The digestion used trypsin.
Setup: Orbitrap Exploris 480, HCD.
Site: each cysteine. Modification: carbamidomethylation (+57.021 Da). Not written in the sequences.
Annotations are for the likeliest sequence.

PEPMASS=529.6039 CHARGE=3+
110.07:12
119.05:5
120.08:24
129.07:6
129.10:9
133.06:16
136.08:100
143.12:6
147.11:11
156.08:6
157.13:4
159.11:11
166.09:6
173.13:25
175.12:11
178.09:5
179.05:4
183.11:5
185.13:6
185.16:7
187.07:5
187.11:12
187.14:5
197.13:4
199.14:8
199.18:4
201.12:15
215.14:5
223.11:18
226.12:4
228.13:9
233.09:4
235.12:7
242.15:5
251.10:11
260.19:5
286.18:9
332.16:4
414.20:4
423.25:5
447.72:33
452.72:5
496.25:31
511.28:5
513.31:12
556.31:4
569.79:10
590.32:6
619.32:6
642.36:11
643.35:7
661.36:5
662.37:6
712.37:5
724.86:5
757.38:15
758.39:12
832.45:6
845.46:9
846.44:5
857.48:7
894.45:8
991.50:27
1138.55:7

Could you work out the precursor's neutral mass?
The m/z less the proton mass (1.00728), all multiplied by 3, is 1585.790 Da.

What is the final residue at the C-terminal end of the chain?
Residue: arginine (R).

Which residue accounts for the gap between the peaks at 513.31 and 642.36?
A residue mass of 129.04, that of glutamate (E), matches the observed gap of 129.05.

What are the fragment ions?
175.12 is y1, 513.31 is y5, 642.36 is y6, 894.45 is y8, 447.72 is y8++, 991.50 is y9, 496.25 is y9++, 1138.55 is y10, 569.79 is y10++, 619.32 is y11++, 712.37 is y13++, 251.10 is b2, 233.09 is b2-H2O, 332.16 is b3-H2O, 223.11 is a2, 129.07 is internal AG, 157.13 is internal LA-CO, 159.11 is internal SV-CO, 185.13 is internal LA, 187.11 is internal SV, 199.14 is internal VV, 235.12 is internal PH, 286.18 is internal SVV, 110.07 is imm H, 120.08 is imm F, 136.08 is imm Y

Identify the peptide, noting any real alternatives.
YSVVFPHDEPLAGR
Assignment confidence: 99%

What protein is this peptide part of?
Sarcosine dehydrogenase, mitochondrial (SARDH, Q9UL12), residues 468 to 481.

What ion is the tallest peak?
The annotation at m/z 136.08 is imm Y, which stands for the immonium ion of tyrosine.

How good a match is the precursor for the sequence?
The calculated value is m/z 529.6036, and the resulting error is +0.6 ppm.